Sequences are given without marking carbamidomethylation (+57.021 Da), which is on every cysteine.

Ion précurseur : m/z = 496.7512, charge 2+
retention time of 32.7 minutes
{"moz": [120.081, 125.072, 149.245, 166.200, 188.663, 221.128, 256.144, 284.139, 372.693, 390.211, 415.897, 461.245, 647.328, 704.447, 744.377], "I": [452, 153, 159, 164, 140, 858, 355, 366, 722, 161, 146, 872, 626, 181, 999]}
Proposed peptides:
1. TFPWAASGR | 0.99
Modifications: none | Formula: C46H65N13O12 | Calculated mass: 991.4876 Da | Share of listed intensity explained: 85% | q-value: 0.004 | Organism: Escherichia coli
Interpreted peaks: {"390.21": "y4", "461.25": "y5", "647.33": "y6", "744.38": "y7", "372.69": "y7^2", "221.13": "a2", "256.14": "internal PW-CO", "284.14": "internal PW", "120.08": "imm F"}

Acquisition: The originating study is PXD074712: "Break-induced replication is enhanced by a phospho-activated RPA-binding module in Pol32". The study's record names Escherichia coli and Saccharomyces cerevisiae. Sample details: material: recombinant Trx-Pol32 RBM (aa 248-264) fusion protein expressed in E. coli; treatment: in vitro kinase reaction with TAP-tagged Rim11. Protein cleavage by trypsin. The peptide ions were fragmented by HCD; the mass spectrometer was Orbitrap Exploris 480.